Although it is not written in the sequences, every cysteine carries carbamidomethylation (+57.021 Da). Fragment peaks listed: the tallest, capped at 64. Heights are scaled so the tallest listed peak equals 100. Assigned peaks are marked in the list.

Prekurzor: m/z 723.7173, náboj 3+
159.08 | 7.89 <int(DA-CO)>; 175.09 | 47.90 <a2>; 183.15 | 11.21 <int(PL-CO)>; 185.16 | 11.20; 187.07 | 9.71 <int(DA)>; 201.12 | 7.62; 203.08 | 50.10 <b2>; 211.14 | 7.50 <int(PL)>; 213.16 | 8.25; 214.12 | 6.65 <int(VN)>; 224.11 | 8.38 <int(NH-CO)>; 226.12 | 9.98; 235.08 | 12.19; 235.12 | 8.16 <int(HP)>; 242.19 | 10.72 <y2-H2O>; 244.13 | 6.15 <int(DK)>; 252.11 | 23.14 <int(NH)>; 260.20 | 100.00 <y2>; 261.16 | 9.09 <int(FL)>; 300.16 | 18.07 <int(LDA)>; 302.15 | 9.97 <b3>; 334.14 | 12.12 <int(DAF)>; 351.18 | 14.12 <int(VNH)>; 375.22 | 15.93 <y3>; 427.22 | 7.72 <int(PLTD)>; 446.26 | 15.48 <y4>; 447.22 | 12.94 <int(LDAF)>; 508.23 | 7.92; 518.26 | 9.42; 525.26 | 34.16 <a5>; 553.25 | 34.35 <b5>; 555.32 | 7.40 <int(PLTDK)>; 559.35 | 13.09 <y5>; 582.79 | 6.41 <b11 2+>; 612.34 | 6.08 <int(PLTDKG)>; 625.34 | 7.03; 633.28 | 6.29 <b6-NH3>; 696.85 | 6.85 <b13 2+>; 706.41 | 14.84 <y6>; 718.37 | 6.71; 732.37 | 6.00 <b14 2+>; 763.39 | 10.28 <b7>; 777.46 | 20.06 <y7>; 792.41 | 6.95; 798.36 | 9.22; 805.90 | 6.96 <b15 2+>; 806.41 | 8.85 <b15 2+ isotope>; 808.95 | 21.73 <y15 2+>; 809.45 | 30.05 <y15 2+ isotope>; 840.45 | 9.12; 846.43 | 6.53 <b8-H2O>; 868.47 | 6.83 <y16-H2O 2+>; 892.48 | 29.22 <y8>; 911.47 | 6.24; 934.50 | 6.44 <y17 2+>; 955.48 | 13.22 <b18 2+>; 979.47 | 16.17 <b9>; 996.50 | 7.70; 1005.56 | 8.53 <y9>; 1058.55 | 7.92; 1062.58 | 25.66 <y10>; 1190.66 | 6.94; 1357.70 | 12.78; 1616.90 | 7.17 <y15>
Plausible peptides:
#1 AMVNHPLTDKGLDAFLADIK	99%
Modified residues: none | Elemental formula: C97H157N25O29S | Calculated monoisotopic mass: 2168.1300 Da | Precursor error: +0.0 ppm | Protein match: Probable transaldolase (tal, Q5LNS5) | Residues the ladder does not order: A1-M2, N4-H5, P6-L7, T8-D9, I19-K20

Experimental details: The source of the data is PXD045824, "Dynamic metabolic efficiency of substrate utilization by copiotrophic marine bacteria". Organisms in this study: Alteromonas macleodii and Ruegeria pomeroyi DSS-3. Conditions of this sample: strain: DSS-3; material: cells; medium: glucose + acetate. Digest: trypsin. Acquired on Orbitrap Fusion.